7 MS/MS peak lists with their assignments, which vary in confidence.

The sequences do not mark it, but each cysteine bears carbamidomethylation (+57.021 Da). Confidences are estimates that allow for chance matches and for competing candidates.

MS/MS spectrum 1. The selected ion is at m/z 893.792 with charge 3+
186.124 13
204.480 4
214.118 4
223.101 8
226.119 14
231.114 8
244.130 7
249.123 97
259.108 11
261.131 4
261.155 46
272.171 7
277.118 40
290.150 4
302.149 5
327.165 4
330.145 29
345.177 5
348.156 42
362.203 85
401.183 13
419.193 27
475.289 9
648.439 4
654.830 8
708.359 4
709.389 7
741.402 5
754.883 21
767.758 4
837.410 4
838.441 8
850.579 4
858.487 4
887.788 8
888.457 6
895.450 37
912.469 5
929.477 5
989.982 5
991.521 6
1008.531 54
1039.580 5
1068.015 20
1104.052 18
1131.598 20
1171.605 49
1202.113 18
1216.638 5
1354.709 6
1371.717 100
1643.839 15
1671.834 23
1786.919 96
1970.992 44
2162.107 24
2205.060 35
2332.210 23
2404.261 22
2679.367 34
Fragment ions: {"261.155": "y2 +NK", "362.203": "y3 +T", "475.289": "y4 +I", "709.389": "y6 +YA", "838.441": "y7 +E", "895.450": "y8 +G", "1008.531": "y9 +L", "1171.605": "y10 +Y", "654.830": "y11++ +H", "2162.107": "y19", "2332.210": "y21 +AV", "1202.113": "y22++ +A", "277.118": "b2 +EF", "348.156": "b3 +A", "419.193": "b4 +A", "858.487": "b8", "1371.717": "b13", "754.883": "b14++ +H", "1671.834": "b15 +Y", "1970.992": "b18 +LGE", "2205.060": "b20 +YA", "244.130": "y2-NH3", "345.177": "y3-NH3", "991.521": "y9-NH3", "259.108": "b2-H2O", "330.145": "b3-H2O", "401.183": "b4-H2O", "1354.709": "b13-NH3", "912.469": "b17-H2O++", "249.123": "a2", "1643.839": "a15", "887.788": "parent-H2O+++", "2679.367": "parent", "290.150": "internal-FAA"}
Call: EFAAVAIRPEMVGHYLGEYAITNK (almost certain)
Mods: none; Molecular formula: C122H187N31O35S

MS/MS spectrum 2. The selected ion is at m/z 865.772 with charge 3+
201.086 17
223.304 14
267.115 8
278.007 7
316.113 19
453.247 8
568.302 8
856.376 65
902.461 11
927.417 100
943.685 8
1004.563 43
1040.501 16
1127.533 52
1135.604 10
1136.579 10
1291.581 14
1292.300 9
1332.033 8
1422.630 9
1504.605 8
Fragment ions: {"856.376": "y7", "927.417": "y8 +A", "1040.501": "y9 +L", "1127.533": "y10 +S", "1004.563": "b9", "1136.579": "b21-H2O++"}
Call: GIPFHKPNLAVMYSLAAQYMGMR (about even)

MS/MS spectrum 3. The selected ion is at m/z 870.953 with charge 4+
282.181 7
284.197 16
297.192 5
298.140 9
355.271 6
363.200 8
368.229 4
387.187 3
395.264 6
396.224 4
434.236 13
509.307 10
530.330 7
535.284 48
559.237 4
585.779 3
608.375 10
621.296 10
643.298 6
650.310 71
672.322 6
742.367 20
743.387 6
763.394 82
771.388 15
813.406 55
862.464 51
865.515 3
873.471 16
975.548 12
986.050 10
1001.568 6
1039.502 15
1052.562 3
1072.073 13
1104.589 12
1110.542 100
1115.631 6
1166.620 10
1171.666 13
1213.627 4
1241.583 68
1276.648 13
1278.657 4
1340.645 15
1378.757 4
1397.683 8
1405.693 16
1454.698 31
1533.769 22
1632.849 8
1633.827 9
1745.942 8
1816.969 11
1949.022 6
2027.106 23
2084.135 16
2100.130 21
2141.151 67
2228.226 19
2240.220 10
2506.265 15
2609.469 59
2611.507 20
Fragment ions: {"363.200": "y3 +TSR", "434.236": "y4 +A", "535.284": "y5 +T", "650.310": "y6 +D", "763.394": "y7 +I", "862.464": "y8 +V", "975.548": "y9 +I", "1104.589": "y10 +E", "1276.648": "y12 +GD", "1405.693": "y13 +E", "1533.769": "y14 +K", "1632.849": "y15 +V", "1745.942": "y16 +L", "873.471": "y16++", "1816.969": "y17 +A", "2027.106": "y19 +PI", "2084.135": "y20 +G", "2141.151": "y21 +G", "2240.220": "y22 +V", "643.298": "b6", "742.367": "b7 +V", "813.406": "b8 +A", "1039.502": "b10 +PE", "1110.542": "b11 +A", "1241.583": "b12 +M", "621.296": "b12++", "1340.645": "b13 +V", "1397.683": "b14 +G", "1454.698": "b15 +G", "2506.265": "b25", "282.181": "internal-PIA", "284.197": "internal-ALV", "298.140": "internal-APE", "395.264": "internal-PIAL"}
Call: GFMIGHVAPEAMVGGPIALVKEGDEIVIDTATSR (almost certain)
Mods: none; Molecular formula: C153H250N40O48S2

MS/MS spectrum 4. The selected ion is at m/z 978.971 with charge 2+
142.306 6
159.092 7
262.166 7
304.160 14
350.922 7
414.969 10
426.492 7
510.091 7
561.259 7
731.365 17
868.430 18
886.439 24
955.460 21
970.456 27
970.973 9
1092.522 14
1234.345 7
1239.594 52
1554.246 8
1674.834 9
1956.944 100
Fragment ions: {"304.160": "y2 +ER", "561.259": "y4 +QE", "731.365": "y6 +GL", "868.430": "y7 +H", "955.460": "y8 +S", "1092.522": "y9 +H", "1239.594": "y10 +F", "970.456": "parent-NH3++", "1956.944": "parent", "159.092": "W immonium"}
Call: WPGTYLFHSHGLQEER (highly likely)
Mods: none; Molecular formula: C90H125N25O25

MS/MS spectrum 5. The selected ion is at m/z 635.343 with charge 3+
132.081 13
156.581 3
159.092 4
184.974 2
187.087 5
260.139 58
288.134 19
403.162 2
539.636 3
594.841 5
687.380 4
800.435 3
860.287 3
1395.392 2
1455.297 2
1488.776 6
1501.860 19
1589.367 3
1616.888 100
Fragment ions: {"594.841": "y10++", "1501.860": "y13 +GQK", "1616.888": "y14 +D", "539.636": "y14+++", "288.134": "b2 +TW", "403.162": "b3 +D", "800.435": "y14-NH3++", "260.139": "a2", "159.092": "W immonium"}
Call: TWDGQKGRVESFLRPK (about even)

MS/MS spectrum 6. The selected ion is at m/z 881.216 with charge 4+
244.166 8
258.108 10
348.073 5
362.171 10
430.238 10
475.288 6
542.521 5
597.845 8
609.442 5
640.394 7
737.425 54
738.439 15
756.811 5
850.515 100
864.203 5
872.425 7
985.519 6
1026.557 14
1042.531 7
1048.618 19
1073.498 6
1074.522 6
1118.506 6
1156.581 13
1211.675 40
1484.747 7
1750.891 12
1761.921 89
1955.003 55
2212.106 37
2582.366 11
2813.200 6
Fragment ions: {"475.288": "y4", "1750.891": "y15", "1955.003": "y17 +GF", "1042.531": "y18++ +E", "2212.106": "y19 +Q", "737.425": "b6", "850.515": "b7 +I", "1048.618": "b9 +PT", "1211.675": "b10 +Y", "258.108": "internal-QE", "362.171": "internal-PTY"}
Call: ILRPQEIPTYVQEGFYDVGITGRDWIKEAK (highly likely)
Mods: none; Molecular formula: C162H249N41O47

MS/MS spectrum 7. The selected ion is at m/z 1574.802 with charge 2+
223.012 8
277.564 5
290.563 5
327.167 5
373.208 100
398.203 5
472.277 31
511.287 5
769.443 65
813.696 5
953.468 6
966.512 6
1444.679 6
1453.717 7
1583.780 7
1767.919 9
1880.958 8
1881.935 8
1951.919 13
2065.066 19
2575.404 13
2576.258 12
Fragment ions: {"373.208": "y3 +PEK", "472.277": "y4 +V", "769.443": "y7 +PSI", "1453.717": "y13", "1880.958": "y17", "2065.066": "y19 +LA", "953.468": "b10-H2O", "327.167": "internal-PTGA", "398.203": "internal-PTGAA", "511.287": "internal-PTGAAL"}
Call: EELTTPTGAALLANLAEGSVDYYPSIVPEK (about even)

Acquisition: The sample comes from Nitrososphaera viennensis EN76. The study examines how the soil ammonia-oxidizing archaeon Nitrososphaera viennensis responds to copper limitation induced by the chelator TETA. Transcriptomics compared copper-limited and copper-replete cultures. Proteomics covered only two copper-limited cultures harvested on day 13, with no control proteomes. The enzyme used for digestion was trypsin. Instrument = Q Exactive Plus. Where isotope peaks gave a fragment's charge, it was converted to its singly charged m/z.